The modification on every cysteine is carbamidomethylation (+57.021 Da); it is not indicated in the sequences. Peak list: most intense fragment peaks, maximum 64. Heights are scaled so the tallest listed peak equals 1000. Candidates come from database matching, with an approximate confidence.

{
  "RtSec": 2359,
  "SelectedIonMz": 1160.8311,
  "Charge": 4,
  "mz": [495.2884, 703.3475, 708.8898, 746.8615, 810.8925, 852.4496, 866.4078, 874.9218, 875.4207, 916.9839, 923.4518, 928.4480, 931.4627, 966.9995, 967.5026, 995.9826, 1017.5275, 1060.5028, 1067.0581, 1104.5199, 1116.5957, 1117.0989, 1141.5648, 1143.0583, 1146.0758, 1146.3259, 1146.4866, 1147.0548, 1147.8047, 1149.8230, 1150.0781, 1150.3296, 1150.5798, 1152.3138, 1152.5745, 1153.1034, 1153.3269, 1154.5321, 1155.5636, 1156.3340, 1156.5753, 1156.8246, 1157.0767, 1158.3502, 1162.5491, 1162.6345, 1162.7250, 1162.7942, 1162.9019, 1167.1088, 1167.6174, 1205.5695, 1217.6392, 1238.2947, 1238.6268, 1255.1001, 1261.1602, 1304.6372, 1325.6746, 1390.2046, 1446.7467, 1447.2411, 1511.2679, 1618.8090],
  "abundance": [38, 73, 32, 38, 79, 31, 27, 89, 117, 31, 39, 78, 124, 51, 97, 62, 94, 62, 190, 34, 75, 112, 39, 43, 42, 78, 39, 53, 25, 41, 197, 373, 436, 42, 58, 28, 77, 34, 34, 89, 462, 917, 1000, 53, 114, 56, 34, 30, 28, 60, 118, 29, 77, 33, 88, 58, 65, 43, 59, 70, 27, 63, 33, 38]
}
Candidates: {"[Carbamyl]-KNREELDKYWSQQIEESTTVVTTQSAEVGAAETTLTELRR": "strong"}
Mods: carbamylation on the N-terminus; Precursor error: -1.1 ppm; Intensity explained: 68%; Bond coverage: 17 of 39; From protein: Keratin, type I cytoskeletal 18 (KRT18, P05783); Residues whose order the peaks leave open: K1-D7, K8-W10, T23-Q24, S25-E27, V28-E32, T33-R40
Interpreted peaks: 1157.0767 [prec-NH3 4+ 2nd isotope] | 1156.8246 [prec-NH3 4+ isotope] | 1156.5753 [prec-NH3 4+] | 1067.0581 [y20 2+] | 931.4627 [b14 2+] | 1167.6174 [y22 2+ isotope] | 875.4207 [b13 2+ isotope] | 1117.0989 [y21 2+ isotope] | 967.5026 [y18 2+ isotope] | 1017.5275 [y19 2+] | 874.9218 [b13 2+] | 1156.3340 [prec-H2O 4+] | 1238.6268 [y33 3+ isotope] | 810.8925 [b12 2+] | 928.4480 [b7] | 1217.6392 [y23 2+] | 1116.5957 [y21 2+] | 703.3475 [b10 2+] | 1390.2046 [y26 2+] | 1261.1602 [y24 2+] | 1447.2411 [y27 2+ isotope] | 1060.5028 [b16 2+] | 995.9826 [b15 2+] | 1167.1088 [y22 2+] | 1325.6746 [y25 2+] | 966.9995 [y18 2+] | 495.2884 [y8 2+] | 746.8615 [b11 2+] | 1154.5321 [b18 2+] | 1238.2947 [y33 3+] | 708.8898 [y13 2+] | 852.4496 [y16 2+] | 1446.7467 [y27 2+] | 866.4078 [b13-NH3 2+]

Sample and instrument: The biological material was derived from Homo sapiens. The sample: clinical group: histologically normal; time: fetal; material: ovary; extract: basic reversed-phase peptide fractionation; method: basic reversed-phase fractionation, LTQ Orbitrap Velos; fraction: 12. Enzyme used for proteolysis: trypsin. The experiment used HCD for fragmentation.